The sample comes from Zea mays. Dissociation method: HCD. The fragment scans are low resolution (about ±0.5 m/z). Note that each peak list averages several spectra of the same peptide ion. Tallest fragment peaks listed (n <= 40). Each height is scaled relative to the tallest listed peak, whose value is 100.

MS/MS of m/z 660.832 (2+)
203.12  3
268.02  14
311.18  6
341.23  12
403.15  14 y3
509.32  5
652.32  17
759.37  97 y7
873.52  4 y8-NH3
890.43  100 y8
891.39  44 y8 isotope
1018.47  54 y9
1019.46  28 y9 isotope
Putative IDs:
1. NSTQMTAIAIDR, probability 90%
Mods: none; Elemental formula: C53H93N17O20S; Matched intensity: 86%; Order not shown by the fragments: N1-T3, T6-A9, I10-R12